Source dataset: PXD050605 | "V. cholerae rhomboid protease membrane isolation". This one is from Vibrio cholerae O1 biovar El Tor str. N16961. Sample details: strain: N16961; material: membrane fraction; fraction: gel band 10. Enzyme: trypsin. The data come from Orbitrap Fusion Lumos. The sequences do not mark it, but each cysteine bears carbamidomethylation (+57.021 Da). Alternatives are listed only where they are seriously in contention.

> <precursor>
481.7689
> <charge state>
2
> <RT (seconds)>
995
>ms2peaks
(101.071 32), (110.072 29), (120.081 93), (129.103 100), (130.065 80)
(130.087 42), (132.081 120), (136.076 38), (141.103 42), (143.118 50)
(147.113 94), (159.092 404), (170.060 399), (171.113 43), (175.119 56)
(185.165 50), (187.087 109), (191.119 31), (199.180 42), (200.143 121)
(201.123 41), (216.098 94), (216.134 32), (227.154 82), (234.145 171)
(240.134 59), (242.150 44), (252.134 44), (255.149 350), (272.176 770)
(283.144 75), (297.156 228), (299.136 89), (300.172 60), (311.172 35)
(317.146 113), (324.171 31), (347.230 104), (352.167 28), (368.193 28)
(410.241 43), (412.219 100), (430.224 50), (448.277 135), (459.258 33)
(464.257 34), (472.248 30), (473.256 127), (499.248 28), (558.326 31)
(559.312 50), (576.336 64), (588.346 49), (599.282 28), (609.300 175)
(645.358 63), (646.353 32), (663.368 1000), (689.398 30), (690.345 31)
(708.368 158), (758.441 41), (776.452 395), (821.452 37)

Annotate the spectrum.
y1 +K (147.113); y2 +S (234.145); y3 +L (347.230); y4 +T (448.277); y5 +Q (576.336); y6 +S (663.368); y7 +I (776.452); b2 +WI (300.172); y1-H2O (129.103); y1-NH3 (130.087); y2-H2O (216.134); y5-H2O (558.326); y5-NH3 (559.312); y6-H2O (645.358); y7-H2O (758.441); b5-NH3 (599.282); a2 (272.176); precursor-NH3^2+ (473.256); internal IS (201.123); internal SQ (216.098); internal SQT-H2O (299.136); internal SQT (317.146); Q immonium (101.071); W immonium (159.092)

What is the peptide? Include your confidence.
* WISQTLSK	99%

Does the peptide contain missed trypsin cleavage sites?
Zero.

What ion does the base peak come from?
The identity of the m/z 663.368 peak is y6: the last 6 residues (SQTLSK), charge 1+.

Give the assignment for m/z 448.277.
The peak at m/z 448.277 is assigned to y4, which represents the last 4 residues (TLSK), charge 1+.